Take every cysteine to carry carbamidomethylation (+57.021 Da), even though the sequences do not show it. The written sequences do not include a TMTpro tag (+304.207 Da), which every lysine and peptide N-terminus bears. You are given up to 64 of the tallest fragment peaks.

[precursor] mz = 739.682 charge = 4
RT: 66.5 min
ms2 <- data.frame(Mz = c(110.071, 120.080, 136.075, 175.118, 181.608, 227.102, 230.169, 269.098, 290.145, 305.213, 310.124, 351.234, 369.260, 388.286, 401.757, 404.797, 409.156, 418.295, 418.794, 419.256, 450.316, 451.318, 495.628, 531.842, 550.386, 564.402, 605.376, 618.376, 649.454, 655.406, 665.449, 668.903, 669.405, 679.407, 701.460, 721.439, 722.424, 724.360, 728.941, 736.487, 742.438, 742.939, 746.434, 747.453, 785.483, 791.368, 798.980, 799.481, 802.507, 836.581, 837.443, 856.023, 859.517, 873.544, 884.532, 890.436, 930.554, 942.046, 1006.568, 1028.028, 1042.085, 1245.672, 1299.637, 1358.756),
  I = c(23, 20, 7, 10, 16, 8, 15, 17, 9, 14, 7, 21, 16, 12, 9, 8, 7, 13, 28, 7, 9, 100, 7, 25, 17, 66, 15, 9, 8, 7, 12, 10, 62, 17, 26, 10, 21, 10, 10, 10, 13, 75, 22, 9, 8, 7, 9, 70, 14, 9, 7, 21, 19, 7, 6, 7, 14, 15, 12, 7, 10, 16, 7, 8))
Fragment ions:
mz,ion
451.318,y1
564.402,y2
701.460,y3
351.234,y3^2
802.507,y4
401.757,y4^2
873.544,y5
1245.672,y9
1358.756,y10
369.260,b1^2
836.581,b2
418.794,b2^2
531.842,b4^2
605.376,b5^2
669.405,b6^2
742.939,b7^2
799.481,b8^2
856.023,b9^2
884.532,b10^2
942.046,b11^2
1006.568,b12^2
1042.085,b13^2
785.483,y4-NH3
227.102,internal-PE
110.071,imm(H)
120.080,imm(F)
305.213,intact tag
Candidates, best first:
* KVPEFQFLIGDEAATHLK (high, 99%)
Explained intensity: 64%
Bond coverage: 16 of 17
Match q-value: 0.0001
Precursor neutral mass: 2954.699 Da
Residues the ladder does not order: P3-E4

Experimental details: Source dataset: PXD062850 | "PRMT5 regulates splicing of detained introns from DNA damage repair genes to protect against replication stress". The sample material stems from Homo sapiens. The protease used was trypsin. How were the spectra acquired? On Orbitrap Eclipse, using HCD.